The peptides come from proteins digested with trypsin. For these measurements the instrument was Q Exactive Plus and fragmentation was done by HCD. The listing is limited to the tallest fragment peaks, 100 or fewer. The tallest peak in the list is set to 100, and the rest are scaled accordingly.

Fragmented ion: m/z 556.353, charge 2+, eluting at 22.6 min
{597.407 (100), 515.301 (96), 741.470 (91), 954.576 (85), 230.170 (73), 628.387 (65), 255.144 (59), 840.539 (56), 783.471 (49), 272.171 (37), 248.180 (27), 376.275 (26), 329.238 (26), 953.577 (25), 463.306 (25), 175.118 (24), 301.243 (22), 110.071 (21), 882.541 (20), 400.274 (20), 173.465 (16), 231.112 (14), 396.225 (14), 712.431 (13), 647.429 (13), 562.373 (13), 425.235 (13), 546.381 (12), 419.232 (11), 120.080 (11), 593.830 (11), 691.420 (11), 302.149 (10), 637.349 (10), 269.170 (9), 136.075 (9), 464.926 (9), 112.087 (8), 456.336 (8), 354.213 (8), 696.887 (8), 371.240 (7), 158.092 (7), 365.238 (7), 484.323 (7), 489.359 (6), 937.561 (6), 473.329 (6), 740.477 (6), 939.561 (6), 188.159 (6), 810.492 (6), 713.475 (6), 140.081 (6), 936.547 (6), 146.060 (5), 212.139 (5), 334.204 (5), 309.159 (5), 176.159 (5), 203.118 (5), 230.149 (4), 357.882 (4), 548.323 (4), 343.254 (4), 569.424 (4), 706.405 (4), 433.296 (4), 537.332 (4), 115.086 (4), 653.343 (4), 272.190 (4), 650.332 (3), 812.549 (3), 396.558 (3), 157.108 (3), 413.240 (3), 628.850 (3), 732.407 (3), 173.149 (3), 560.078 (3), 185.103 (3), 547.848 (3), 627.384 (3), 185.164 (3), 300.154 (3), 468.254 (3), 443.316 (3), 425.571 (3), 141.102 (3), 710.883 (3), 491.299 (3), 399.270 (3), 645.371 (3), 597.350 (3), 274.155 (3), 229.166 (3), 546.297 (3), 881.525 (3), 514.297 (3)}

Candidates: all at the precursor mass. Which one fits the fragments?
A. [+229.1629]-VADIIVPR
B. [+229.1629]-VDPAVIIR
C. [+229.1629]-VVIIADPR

Option A. Ion types: b and y; matched: 13 for A, 3 for B and 5 for C.

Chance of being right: 0.99
Fragment matches: 112.087 (immonium R-NH3); 157.108 (y1-H2O+); 158.092 (y1-NH3+); 175.118 (y1+); 230.170 (cleaved tag); 255.144 (y2-NH3+); 272.171 (y2+); 300.154 (ADI internal); 301.243 (a1+); 329.238 (b1+); 354.213 (y3-NH3+); 371.240 (y3+); 400.274 (b2+); 413.240 (ADII internal); 484.323 (y4+); 515.301 (b3+); 597.407 (y5+); 628.387 (b4+); 712.431 (y6+); 713.475 (a5+); 741.470 (b5+); 783.471 (y7+); 840.539 (b6+)